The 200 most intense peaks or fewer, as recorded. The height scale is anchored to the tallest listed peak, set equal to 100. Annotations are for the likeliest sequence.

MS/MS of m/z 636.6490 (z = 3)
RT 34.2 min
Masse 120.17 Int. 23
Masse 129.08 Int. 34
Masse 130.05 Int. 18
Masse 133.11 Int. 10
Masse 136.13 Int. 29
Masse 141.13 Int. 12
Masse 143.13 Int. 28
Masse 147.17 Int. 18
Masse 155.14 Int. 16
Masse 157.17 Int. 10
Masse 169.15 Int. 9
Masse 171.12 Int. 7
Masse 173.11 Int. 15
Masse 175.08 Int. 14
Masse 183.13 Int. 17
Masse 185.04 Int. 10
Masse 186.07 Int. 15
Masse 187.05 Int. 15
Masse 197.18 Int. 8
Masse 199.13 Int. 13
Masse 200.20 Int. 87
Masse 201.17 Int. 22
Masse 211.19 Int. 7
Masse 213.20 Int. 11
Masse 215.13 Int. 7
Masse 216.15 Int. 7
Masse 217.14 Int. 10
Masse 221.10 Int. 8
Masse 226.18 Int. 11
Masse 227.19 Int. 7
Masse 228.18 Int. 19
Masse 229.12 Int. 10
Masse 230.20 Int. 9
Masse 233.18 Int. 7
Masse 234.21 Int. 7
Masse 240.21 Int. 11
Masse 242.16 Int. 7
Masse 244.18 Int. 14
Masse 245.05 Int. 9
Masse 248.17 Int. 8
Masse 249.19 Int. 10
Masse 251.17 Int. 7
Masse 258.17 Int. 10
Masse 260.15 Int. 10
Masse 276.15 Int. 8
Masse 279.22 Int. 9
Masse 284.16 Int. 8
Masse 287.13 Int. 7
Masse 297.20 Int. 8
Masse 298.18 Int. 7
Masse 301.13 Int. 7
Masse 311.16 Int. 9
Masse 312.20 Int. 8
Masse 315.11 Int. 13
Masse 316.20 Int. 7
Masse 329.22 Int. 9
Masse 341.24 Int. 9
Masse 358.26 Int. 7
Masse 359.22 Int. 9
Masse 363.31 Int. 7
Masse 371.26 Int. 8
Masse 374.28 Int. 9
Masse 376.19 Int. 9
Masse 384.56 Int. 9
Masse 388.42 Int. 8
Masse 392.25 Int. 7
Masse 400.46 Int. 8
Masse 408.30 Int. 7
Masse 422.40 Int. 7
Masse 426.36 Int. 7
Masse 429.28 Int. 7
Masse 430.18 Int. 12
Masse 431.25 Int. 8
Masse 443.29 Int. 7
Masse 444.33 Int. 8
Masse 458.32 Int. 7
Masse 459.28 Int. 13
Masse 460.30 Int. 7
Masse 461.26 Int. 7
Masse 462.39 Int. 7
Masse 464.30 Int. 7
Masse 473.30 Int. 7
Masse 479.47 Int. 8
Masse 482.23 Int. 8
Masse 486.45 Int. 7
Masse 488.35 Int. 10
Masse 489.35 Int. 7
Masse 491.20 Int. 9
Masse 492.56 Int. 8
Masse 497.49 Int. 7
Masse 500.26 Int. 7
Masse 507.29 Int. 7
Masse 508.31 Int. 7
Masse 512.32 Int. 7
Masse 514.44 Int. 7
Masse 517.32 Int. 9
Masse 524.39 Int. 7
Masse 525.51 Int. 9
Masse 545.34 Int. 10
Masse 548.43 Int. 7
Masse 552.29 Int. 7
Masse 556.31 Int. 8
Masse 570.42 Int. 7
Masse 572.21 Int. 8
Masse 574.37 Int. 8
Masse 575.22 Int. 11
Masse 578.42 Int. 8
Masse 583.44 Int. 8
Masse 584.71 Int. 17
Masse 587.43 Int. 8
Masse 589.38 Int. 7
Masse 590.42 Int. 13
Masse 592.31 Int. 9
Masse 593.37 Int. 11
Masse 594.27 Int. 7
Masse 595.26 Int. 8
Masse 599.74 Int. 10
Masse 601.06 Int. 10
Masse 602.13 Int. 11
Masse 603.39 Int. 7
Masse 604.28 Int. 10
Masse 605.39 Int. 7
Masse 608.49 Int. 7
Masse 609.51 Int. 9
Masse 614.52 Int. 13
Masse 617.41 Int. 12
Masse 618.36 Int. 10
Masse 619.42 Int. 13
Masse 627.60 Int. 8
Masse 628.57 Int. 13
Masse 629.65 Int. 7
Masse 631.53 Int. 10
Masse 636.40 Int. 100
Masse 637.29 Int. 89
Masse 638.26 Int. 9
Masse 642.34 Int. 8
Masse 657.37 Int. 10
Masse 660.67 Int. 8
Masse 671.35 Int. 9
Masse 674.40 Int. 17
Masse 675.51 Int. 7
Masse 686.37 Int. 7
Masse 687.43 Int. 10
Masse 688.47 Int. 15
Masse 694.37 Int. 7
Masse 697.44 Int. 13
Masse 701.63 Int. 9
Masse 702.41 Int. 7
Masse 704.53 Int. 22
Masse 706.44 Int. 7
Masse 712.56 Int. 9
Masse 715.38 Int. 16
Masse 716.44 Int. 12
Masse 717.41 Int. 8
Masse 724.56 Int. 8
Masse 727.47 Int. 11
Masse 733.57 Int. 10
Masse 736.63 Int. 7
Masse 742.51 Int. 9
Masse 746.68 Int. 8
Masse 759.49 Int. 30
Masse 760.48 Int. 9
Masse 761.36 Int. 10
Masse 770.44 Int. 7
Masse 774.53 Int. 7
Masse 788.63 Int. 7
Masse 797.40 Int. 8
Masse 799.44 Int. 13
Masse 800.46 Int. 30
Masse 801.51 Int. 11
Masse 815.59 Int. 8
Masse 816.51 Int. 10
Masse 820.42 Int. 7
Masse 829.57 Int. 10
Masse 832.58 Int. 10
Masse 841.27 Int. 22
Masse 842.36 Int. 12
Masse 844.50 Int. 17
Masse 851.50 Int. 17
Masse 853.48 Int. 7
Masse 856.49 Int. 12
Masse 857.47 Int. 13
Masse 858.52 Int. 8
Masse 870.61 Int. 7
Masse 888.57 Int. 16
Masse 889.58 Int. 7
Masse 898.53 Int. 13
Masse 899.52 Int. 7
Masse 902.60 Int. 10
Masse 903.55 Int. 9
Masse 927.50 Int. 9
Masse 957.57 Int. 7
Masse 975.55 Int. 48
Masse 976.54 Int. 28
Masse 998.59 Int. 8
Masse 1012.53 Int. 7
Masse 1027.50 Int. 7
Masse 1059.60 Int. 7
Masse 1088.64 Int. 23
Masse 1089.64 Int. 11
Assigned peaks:
129.08: y1-H2O
136.13: imm Y
147.17: y1
200.20: a2
228.18: b2
260.15: y2
388.42: y3
459.28: y4
488.35: y9++ or b4-H2O
574.37: y5
688.47: y6
759.49: y7
760.48: y7 isotope
820.42: b7
870.61: y8-H2O
888.57: y8 or y16-H2O++
975.55: y9
976.54: y9 isotope
1088.64: y10
1089.64: y10 isotope
Peptide: NIYDEGQISEANDAKLK
Confidence in the match: 0.99
Explained intensity: 18%
Cleavages seen: 10 of 16
Species: Exaiptasia diaphana
Neutral mass: 1906.925 Da

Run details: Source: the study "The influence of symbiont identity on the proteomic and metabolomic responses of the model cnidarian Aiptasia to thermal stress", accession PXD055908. The material is from Exaiptasia diaphana. Sample conditions: material: host tissue fraction (symbionts removed). Protease: trypsin. Instrument: Orbitrap Fusion Lumos; fragmentation: HCD. Low-resolution MS/MS; allow 0.5 m/z on fragment masses.